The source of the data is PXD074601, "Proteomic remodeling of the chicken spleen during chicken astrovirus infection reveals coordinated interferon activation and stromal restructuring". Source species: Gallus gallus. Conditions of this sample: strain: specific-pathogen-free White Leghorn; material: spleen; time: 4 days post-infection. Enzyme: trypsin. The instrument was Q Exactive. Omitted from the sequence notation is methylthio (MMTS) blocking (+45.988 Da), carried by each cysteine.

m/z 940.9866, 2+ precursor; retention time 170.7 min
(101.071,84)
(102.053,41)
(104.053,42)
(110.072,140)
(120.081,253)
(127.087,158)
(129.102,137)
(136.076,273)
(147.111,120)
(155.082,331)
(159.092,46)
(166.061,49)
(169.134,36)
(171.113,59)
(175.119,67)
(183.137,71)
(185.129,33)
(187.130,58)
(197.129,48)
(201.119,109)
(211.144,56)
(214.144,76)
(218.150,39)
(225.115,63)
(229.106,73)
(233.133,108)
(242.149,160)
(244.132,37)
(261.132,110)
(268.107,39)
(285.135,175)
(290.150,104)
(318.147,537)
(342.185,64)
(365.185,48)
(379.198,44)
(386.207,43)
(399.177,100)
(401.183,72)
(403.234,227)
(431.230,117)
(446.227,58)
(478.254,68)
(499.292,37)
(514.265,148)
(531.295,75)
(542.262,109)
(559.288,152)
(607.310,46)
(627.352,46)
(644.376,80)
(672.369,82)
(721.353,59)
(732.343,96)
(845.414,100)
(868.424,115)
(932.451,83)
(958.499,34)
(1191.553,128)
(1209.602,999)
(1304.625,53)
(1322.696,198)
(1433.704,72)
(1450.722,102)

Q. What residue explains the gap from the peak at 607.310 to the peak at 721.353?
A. The separation is 114.043, consistent with asparagine (N) at residue mass 114.043.

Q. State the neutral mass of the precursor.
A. Taking the proton mass 1.00728 off the m/z and then multiplying by 2 gives 1879.959 Da.

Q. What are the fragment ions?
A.
101.071 imm(Q)
104.053 imm(M)
120.081 imm(F)
127.087 a2
129.102 y1-H2O
136.076 imm(Y)
147.111 y1
155.082 b2
211.144 internal IP
242.149 internal IQ
261.132 y2-NH3
290.150 a3
318.147 b3
342.185 internal IPM
365.185 y3
403.234 a4
431.230 b4
531.295 a5
542.262 b5-NH3
559.288 b5
607.310 y5
644.376 a6
672.369 b6
721.353 y6
732.343 internal PMIFNE
868.424 y7
1209.602 y10
1322.696 y11
1433.704 y12-NH3
1450.722 y12

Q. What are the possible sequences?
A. {"GPYIQIPMIFNELSMK": 0.99}

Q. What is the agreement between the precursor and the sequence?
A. The calculated m/z comes out at 940.9861, for an error of +0.5 ppm.

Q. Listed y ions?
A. y1, y3, y5, y6, y7, y10, y11 and y12.

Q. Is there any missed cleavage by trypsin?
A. It has none.

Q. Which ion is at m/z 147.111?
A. m/z 147.111 is labelled y1, which refers to the last residue (K), charge 1+.